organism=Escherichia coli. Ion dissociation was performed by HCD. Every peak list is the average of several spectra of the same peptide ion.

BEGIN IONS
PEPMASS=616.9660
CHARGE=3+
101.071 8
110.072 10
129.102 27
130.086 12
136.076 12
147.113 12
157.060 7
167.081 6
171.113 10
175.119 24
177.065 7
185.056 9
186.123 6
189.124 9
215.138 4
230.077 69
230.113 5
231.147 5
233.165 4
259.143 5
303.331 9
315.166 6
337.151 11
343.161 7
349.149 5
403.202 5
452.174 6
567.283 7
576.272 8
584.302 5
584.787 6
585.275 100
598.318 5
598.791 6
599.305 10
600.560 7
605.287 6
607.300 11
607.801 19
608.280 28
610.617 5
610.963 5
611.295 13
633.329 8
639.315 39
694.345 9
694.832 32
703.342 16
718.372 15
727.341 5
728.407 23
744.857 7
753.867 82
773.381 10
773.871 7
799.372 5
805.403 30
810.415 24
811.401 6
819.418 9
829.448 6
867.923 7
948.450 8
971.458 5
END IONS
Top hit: NN[+0.9840]ITQGSGKEWSKQDR
Est. probability: 0.70
Lower-ranked matches: N[+0.9840]NITQGSGKEWSKQDR 0.30
These differ only in where the modification sits.
Annotation, taking the likeliest candidate: 175.119: y1; 633.329: y5; 819.418: y6; 948.450: y7; 567.283: y9^2+; 639.315: y11^2+; 703.342: y12^2+; 753.867: y13^2+; 810.415: y14^2+; 867.923: y15^2+; 230.077: b2; 343.161: b3; 694.345: y12-18^2+; 694.832: y12-17^2+; 744.857: y13-18^2+; 315.166: a3; 610.963: precursor-18^3+; 611.295: precursor-17^3+; 186.123: int(GK); 215.138: int(IT); 230.113: int(TQ); 101.071: immonium Q